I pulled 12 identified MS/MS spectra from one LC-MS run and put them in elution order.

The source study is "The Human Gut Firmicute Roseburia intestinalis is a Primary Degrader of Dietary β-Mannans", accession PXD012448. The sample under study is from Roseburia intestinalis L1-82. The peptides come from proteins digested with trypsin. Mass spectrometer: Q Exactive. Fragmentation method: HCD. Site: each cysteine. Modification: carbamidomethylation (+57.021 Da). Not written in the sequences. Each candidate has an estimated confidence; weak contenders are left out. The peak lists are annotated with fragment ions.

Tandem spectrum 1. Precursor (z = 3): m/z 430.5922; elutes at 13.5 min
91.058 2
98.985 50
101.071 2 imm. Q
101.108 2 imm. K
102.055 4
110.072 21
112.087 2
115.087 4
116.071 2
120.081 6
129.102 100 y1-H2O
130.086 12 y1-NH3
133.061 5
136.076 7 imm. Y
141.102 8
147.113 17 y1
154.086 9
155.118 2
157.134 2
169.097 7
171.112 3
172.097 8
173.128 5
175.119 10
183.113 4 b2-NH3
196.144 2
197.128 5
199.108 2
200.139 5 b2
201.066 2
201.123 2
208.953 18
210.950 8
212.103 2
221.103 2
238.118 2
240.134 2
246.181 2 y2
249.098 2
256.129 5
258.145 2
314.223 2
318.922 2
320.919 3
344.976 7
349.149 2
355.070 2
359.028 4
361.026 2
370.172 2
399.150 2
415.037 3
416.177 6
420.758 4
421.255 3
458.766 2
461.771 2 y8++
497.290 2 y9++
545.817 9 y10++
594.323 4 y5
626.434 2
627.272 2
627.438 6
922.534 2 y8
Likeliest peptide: AKPASLKGQYVK - 0.99
Modifications: none; Chemical formula: C59H100N16O16; Share of listed intensity explained: 39%

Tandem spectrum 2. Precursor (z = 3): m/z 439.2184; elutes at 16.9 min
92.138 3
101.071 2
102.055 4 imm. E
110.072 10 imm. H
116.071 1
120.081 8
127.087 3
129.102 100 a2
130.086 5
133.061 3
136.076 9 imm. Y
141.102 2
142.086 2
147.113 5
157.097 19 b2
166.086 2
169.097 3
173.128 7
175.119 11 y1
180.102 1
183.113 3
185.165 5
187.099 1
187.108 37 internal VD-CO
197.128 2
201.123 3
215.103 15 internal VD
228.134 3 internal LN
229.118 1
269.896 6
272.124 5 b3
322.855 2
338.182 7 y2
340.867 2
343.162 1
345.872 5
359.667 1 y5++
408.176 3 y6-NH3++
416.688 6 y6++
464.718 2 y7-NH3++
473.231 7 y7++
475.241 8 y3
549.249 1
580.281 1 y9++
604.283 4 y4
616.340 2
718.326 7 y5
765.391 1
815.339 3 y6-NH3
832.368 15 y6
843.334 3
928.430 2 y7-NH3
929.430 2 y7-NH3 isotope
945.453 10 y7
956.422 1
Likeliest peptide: GVDVLNNEHYR - 0.99
Modifications: none; Chemical formula: C56H86N18O19; Share of listed intensity explained: 77%

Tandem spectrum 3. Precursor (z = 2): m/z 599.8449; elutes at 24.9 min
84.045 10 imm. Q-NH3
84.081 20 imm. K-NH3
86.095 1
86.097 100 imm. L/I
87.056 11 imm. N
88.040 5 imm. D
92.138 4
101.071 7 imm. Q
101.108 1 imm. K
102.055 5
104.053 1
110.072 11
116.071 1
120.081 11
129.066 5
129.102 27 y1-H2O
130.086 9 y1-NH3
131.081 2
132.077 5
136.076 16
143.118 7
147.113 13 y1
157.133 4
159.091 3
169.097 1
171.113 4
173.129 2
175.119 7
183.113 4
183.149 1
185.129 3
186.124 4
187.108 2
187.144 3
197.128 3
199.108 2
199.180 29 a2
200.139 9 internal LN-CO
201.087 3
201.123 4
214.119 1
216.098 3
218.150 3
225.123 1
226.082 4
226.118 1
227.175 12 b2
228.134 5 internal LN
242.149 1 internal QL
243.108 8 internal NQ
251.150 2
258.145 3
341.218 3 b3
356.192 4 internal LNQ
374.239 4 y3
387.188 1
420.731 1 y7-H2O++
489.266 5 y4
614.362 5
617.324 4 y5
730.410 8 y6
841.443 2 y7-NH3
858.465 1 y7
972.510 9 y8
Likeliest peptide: ILNQLQDNLK - 0.99
Modifications: none; Chemical formula: C52H91N15O17; Share of listed intensity explained: 68%

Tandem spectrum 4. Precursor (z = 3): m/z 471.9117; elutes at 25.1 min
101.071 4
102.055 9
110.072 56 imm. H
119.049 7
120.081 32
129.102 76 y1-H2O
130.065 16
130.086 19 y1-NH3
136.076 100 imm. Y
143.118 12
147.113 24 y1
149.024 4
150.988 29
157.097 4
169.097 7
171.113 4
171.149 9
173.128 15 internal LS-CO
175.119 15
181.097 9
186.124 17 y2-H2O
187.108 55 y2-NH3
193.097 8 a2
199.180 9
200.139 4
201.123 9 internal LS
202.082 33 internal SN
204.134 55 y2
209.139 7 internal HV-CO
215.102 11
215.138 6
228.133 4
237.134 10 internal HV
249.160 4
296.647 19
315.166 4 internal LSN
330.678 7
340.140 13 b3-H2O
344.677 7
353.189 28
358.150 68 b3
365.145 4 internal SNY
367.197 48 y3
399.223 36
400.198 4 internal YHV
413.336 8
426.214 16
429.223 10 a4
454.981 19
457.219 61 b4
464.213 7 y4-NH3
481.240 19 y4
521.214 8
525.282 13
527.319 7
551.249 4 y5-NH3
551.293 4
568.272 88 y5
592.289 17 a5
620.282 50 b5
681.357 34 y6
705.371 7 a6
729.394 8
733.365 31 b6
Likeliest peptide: GYHVYILSNYGK - 0.99
Modifications: none; Chemical formula: C67H96N16O18; Share of listed intensity explained: 72%

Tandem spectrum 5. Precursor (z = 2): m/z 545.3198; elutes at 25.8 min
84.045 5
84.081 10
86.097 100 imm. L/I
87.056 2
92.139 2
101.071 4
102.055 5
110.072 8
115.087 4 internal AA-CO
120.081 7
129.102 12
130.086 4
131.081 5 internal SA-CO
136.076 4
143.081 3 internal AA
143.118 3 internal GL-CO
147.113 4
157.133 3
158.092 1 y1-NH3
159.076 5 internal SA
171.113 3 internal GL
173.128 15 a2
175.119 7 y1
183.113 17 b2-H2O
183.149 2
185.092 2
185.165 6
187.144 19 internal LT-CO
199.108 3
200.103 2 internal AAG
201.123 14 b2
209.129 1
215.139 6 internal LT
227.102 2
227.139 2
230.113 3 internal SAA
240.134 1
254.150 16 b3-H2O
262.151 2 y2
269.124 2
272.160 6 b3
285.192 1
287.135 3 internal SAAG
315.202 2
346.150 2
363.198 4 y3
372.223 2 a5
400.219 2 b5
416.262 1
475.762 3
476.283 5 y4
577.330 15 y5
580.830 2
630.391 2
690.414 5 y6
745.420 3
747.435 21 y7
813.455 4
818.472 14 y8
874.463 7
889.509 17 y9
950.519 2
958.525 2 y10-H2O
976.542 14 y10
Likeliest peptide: ISAAGLTLTSR - 0.99
Modifications: none; Chemical formula: C46H84N14O16; Share of listed intensity explained: 74%

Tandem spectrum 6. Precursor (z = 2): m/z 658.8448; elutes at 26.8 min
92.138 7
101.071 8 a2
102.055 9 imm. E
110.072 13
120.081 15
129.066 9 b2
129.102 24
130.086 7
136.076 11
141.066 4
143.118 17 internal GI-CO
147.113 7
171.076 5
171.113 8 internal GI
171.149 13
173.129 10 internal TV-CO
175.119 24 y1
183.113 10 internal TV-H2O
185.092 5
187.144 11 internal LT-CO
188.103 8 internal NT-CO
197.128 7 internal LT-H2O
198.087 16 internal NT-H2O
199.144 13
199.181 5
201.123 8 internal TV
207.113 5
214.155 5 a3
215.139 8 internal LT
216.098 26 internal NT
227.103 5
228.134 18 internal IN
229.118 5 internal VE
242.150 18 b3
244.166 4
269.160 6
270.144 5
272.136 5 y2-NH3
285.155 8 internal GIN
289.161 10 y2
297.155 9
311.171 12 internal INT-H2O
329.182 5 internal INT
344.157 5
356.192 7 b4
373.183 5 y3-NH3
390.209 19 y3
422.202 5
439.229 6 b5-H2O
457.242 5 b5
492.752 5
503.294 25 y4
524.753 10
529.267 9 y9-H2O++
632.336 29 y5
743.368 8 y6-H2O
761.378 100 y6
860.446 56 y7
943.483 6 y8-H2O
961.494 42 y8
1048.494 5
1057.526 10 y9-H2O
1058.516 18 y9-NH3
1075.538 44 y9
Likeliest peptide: AGINTVEELTNR - 0.99
Modifications: none; Chemical formula: C54H93N17O21; Share of listed intensity explained: 77%

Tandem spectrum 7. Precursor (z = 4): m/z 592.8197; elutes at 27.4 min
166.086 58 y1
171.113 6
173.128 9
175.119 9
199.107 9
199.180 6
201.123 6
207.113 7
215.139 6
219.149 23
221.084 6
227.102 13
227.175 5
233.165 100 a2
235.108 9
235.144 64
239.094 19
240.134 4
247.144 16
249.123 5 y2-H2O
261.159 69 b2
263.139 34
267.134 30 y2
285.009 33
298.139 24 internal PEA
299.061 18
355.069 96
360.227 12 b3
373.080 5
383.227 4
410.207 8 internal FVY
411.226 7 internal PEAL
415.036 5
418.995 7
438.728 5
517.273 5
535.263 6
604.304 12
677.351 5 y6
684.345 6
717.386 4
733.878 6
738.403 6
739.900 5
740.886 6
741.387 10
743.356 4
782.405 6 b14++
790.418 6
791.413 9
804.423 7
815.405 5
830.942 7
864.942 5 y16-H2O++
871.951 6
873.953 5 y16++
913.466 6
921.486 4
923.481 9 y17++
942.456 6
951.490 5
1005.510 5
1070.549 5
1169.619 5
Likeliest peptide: LFVYVGPDHKHAAQKPEALTF - 0.90
Modifications: none; Chemical formula: C112H166N28O29; Share of listed intensity explained: 37%

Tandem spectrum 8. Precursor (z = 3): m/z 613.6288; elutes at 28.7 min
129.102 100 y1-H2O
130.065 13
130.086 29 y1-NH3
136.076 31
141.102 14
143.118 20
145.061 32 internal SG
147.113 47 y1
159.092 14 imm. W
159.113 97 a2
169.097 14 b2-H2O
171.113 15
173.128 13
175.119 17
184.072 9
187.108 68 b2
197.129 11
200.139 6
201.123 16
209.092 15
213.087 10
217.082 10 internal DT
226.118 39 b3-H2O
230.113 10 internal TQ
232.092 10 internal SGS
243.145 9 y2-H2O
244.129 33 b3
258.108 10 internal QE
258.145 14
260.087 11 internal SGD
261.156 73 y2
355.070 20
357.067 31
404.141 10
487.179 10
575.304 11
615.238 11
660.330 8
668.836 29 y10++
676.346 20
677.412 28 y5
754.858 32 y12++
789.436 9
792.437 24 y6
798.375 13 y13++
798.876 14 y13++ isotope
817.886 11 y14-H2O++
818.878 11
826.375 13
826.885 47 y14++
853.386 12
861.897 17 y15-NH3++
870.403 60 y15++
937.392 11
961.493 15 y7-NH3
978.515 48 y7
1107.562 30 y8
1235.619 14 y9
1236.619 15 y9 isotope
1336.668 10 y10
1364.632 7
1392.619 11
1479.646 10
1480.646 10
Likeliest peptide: VSGSGDTQEWDRFLNK - 0.99
Modifications: none; Chemical formula: C79H119N23O28; Share of listed intensity explained: 71%

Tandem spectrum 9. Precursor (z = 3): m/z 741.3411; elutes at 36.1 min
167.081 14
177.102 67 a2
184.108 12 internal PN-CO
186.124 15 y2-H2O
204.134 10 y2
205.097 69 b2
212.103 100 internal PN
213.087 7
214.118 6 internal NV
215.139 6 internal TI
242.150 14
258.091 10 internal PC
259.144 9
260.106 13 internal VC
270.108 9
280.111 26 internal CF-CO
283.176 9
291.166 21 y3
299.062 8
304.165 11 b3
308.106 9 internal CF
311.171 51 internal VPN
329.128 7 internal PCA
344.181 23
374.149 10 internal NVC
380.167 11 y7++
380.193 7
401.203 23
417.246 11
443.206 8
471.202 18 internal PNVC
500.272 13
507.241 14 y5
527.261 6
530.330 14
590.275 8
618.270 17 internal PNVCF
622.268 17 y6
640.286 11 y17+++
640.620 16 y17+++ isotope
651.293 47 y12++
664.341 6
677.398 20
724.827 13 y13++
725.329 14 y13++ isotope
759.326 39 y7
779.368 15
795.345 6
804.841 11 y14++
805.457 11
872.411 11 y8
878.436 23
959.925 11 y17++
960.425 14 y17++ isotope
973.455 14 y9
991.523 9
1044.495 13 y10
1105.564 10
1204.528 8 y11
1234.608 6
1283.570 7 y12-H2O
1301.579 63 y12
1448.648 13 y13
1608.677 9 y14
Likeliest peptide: GFVPNVCFPCATIHDSESGK - 0.99
Modifications: only the fixed ones; Chemical formula: C96H144N26O31S2; Share of listed intensity explained: 74%

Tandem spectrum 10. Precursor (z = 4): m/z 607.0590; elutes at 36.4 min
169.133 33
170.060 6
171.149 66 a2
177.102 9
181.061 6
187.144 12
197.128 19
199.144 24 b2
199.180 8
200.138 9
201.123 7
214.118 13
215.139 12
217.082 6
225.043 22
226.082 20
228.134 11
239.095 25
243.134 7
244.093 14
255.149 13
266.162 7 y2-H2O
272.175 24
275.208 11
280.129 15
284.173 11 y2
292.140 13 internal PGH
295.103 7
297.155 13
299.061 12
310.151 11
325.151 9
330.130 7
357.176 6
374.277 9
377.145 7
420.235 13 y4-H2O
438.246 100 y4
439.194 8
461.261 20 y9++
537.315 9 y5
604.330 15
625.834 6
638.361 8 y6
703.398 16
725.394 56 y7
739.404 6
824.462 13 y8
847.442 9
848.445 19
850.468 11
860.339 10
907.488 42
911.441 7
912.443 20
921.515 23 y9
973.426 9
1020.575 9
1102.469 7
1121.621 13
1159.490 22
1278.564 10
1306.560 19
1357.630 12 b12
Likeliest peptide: VVDTLDYHDIEGFPVSTVPGHK - 0.90
Modifications: none; Chemical formula: C110H165N27O35; Share of listed intensity explained: 37%

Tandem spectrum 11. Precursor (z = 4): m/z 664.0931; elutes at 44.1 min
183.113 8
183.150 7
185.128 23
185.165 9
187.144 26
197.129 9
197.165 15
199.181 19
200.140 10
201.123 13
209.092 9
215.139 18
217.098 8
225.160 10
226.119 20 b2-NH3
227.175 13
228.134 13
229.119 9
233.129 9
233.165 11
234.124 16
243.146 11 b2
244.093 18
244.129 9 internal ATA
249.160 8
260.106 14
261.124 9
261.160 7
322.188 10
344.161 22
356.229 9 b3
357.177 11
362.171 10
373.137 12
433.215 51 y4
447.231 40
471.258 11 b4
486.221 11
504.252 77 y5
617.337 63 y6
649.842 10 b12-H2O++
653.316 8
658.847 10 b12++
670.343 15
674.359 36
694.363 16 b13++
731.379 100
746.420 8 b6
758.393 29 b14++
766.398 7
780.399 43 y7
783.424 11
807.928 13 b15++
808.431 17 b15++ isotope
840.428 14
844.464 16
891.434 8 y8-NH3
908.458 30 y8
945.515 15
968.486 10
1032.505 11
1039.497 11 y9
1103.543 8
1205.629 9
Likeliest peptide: NKLDFKPTEATAAQVMQYLAGSNR - 0.99
Modifications: none; Chemical formula: C115H185N33O37S; Share of listed intensity explained: 39%

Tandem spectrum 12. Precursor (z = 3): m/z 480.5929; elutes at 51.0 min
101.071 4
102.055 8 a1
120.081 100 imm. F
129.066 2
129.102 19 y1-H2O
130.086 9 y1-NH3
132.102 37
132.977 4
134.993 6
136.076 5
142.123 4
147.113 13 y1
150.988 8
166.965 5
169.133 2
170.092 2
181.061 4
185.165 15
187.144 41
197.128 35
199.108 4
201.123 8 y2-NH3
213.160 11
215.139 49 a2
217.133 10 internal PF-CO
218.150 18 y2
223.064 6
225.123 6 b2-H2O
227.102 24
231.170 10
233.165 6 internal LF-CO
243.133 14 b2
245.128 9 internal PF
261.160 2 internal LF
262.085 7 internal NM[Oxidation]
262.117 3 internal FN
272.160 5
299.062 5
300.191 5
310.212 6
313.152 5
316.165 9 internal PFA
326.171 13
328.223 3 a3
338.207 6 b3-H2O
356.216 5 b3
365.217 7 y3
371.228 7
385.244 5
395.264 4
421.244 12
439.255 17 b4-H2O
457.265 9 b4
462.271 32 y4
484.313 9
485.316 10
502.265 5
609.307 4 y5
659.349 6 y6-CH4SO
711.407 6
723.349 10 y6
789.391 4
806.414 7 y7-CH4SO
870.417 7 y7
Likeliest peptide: ELLTLFNM[Oxidation]PFAK - 0.99
Modifications: oxidation on M8; Chemical formula: C68H106N14O18S; Share of listed intensity explained: 55%